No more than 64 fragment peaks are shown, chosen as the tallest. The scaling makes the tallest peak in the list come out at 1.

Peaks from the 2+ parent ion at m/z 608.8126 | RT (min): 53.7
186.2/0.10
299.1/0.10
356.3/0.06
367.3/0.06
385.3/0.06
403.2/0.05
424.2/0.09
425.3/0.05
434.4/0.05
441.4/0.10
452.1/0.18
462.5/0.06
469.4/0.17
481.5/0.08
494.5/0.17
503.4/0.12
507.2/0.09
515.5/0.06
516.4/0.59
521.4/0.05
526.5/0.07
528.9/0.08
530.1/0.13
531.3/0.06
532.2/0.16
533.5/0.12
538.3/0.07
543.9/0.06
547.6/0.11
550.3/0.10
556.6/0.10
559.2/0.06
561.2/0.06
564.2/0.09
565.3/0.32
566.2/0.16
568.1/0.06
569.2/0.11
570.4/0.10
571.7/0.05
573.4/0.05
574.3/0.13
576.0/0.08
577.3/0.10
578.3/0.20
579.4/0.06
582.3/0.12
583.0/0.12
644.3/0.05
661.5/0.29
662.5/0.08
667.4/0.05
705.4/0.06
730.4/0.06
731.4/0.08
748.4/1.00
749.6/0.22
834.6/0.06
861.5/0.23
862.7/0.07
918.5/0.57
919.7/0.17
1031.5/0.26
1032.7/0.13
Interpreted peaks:
* 186.2 = b2
* 299.1 = b3
* 356.3 = b4
* 385.3 = y3-H2O
* 403.2 = y3
* 452.1 = b5-NH3
* 469.4 = b5
* 516.4 = y9 2+
* 532.2 = y4
* 538.3 = b6-H2O
* 644.3 = y5-NH3
* 661.5 = y5
* 662.5 = y5 isotope
* 667.4 = b7-H2O
* 730.4 = y6-H2O
* 731.4 = y6-NH3
* 748.4 = y6
* 749.6 = y6 isotope
* 861.5 = y7
* 862.7 = y7 isotope
* 918.5 = y8
* 919.7 = y8 isotope
* 1031.5 = y9
* 1032.7 = y9 isotope
Leading candidate: GQLGLSEEQQK
Certainty: 0.99
Could also be: none found
Modifications: none
Formula: C50H85N15O20
Matched intensity: 56%
Bond coverage: 7 of 10
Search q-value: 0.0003
Neutral mass: 1215.611 Da
Stretches of unproven order: G1-Q2, Q9-K11

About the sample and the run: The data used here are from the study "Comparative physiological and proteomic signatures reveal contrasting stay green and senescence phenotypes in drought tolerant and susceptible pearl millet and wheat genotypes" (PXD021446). The study's record names Triticum aestivum and [Pennisetum] glaucum subsp. monodii. Recorded for this sample: extract: total protein, SDS-PAGE pre-fractionated, in-gel tryptic digest. Protease: trypsin. Spectra from LTQ Orbitrap Elite, fragmentation method CID. MS2 resolution: low (0.5 m/z tolerance).